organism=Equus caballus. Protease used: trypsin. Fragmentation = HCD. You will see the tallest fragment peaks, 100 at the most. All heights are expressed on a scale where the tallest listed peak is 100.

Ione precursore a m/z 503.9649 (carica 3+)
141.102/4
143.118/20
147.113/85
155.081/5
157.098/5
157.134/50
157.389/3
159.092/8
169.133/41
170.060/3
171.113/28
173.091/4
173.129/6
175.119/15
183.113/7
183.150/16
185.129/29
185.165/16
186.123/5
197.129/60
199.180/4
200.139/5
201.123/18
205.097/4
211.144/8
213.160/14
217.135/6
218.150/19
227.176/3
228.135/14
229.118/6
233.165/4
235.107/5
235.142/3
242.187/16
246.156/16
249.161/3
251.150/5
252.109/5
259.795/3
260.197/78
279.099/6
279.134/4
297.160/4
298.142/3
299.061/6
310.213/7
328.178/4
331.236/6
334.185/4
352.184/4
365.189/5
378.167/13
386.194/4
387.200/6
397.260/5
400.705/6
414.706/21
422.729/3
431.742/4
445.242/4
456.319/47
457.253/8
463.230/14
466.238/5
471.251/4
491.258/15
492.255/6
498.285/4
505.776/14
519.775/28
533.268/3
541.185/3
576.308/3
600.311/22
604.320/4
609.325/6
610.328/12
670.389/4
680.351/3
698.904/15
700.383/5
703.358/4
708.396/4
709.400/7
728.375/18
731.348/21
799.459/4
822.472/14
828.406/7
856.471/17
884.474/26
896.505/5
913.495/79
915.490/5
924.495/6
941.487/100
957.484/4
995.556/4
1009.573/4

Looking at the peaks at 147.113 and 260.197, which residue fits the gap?
The gap is 113.084, which matches leucine or isoleucine (L/I), residue mass 113.084.

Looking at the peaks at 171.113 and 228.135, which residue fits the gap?
A difference of 57.022 is observed; it matches glycine (G), residue mass 57.021.

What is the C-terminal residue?
Lysine (K)

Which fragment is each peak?
- 147.113: y1 +K
- 260.197: y2 +I
- 456.319: y4 +PV
- 670.389: y12(2+)
- 698.904: y13(2+) +G
- 171.113: b2 +IG
- 228.135: b3 +G
- 941.487: b9
- 471.251: b9(2+)
- 242.187: y2-H2O
- 143.118: a2
- 200.139: a3
- 913.495: a9
- 498.285: prec-NH3(3+)
- 310.213: internal IPV
- 387.200: internal TER

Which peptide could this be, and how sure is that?
IGGVTERMPIPVIK
Posterior probability: 98%
Close rivals: none found

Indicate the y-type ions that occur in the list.
y1, y2, y4, y12 and y13.